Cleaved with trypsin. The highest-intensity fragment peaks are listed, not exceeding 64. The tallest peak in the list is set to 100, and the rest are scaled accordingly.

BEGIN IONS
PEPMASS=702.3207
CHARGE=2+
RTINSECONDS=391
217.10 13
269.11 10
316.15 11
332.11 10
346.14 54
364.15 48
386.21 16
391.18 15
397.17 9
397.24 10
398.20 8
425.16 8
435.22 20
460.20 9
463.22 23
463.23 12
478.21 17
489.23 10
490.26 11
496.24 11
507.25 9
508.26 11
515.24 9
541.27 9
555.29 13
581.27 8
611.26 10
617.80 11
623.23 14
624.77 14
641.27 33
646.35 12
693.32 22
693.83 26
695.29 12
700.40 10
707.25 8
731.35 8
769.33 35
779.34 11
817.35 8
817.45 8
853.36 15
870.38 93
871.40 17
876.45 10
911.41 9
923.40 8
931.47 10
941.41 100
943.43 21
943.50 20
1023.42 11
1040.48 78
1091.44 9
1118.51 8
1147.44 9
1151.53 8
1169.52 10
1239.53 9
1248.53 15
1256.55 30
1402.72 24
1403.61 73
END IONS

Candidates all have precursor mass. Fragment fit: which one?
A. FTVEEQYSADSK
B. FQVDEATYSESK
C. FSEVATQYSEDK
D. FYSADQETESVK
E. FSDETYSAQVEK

C fits best.

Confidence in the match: 0.99
Fragment ions: 217.10: b2-H2O | 316.15: int. SEV | 332.11: int. SED | 346.14: b3-H2O | 364.15: b3 | 391.18: y3 | 460.20: y4-H2O | 463.22: b4 | 478.21: y4 | 641.27: y5 | 693.32: precursor-H2O(2+) | 693.83: precursor-H2O(2+) 13C | 769.33: y6 | 853.36: y7-NH3 | 870.38: y7 | 923.40: y8-H2O | 941.41: y8 | 1040.48: y9 | 1151.53: y10-H2O | 1169.52: y10 | 1239.53: y11-NH3 | 1256.55: y11